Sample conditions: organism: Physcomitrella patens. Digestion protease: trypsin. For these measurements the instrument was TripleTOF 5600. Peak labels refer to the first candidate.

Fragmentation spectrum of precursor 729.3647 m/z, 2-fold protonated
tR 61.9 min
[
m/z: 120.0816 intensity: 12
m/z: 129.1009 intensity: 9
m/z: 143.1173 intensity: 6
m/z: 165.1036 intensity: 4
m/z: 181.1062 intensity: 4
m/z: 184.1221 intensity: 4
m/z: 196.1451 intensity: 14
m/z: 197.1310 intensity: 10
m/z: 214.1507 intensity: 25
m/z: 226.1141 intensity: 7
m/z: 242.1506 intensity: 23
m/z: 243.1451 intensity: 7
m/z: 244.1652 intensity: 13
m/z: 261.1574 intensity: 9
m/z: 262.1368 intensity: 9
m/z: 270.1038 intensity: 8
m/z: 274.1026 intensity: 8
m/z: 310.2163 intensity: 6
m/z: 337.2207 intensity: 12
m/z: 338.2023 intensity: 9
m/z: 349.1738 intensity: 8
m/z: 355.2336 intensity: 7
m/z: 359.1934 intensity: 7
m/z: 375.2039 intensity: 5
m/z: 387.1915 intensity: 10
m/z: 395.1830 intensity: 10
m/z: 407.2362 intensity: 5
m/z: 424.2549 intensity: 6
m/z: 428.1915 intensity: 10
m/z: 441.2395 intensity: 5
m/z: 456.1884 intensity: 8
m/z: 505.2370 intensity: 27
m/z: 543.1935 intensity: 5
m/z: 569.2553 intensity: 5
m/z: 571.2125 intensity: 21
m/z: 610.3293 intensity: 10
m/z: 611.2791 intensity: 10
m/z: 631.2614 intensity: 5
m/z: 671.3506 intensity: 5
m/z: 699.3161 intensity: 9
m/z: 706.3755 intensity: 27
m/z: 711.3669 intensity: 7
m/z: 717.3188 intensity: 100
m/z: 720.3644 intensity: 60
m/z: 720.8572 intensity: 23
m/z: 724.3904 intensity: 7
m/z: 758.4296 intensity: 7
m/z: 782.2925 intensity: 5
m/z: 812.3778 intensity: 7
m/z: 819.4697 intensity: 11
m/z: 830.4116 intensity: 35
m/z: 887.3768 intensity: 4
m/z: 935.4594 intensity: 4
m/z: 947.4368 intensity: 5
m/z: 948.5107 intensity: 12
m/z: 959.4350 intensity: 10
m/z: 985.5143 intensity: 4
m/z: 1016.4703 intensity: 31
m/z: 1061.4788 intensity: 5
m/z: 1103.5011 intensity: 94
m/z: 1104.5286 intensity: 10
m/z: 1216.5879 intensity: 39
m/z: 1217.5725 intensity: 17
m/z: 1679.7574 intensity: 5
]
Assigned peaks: 262.1368: y2 +DK, 505.2370: y4 +GW, 717.3188: y6 +PD, 830.4116: y7 +L, 959.4350: y8 +E, 1016.4703: y9 +G, 1103.5011: y10 +S, 1216.5879: y11 +I, 242.1506: b2 +QL, 355.2336: b3 +I, 129.1009: y1-H2O, 699.3161: y6-H2O, 812.3778: y7-H2O, 337.2207: b3-H2O, 338.2023: b3-NH3, 424.2549: b4-H2O, 610.3293: b6-H2O, 724.3904: b7-NH3, 720.3644: p-H2O²⁺, 720.8572: p-NH3²⁺, 274.1026: int. SGE, 456.1884: int. PDGW, 571.2125: int. PDGWD
Putative IDs:
#1 QLISGELPDGWDK | 99%
Formula: C65H100N16O22; Theoretical neutral mass: 1456.7198 Da; Precursor mass error: -3.4 ppm; Explained intensity: 62%; Cleavages seen: 8 of 12; Neutral mass: 1456.715 Da; Residues the ladder does not order: Q1-L2, P8-D9, G10-W11, D12-K13